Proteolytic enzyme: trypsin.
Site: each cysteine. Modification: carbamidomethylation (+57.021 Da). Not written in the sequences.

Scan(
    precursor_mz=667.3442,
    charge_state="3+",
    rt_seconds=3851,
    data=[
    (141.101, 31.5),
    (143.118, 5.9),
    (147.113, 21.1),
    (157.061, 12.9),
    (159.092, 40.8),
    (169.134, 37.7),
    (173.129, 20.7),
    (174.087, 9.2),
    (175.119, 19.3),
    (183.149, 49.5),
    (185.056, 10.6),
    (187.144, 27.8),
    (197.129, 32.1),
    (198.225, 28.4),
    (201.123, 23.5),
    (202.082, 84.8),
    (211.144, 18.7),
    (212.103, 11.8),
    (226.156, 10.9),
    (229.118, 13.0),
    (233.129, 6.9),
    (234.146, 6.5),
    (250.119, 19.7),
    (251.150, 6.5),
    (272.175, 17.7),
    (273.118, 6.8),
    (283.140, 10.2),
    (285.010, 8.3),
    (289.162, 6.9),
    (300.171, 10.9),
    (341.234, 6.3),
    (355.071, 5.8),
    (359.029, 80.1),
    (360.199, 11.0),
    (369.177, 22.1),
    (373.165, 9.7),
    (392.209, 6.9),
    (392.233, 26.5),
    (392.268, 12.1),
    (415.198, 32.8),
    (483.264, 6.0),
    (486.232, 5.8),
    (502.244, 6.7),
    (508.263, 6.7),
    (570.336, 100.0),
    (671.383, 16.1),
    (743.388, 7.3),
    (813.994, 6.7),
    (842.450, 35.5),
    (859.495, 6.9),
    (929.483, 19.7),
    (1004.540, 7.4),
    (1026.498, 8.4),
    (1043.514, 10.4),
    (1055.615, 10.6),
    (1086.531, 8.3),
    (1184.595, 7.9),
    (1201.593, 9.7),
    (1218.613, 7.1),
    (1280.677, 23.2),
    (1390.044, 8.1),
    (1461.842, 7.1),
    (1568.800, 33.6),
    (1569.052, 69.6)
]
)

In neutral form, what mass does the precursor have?
1999.011 Da, i.e. (m/z − 1.00728) × 3.

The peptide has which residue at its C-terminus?
It is arginine (R).

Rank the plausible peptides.
LWDLASISANSGNTPLANR
Posterior probability: 0.99

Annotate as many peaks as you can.
Imm-W 159.09
y1 175.12
a2 272.18
SAN internal 273.12
y2 289.16
b2 300.17
y3 360.20
b3 415.20
WDLA internal 486.23
y5 570.34
y6 671.38
y8 842.45
y9 929.48
y10-NH3 1026.50
y10 1043.51
y12 1201.59
y16-NH3 1568.80

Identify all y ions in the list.
y1, y2, y3, y5, y6, y8, y9, y10 and y12.

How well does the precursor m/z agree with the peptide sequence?
The calculated m/z comes out at 667.3447, for an error of -0.8 ppm.

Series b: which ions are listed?
b2 and b3.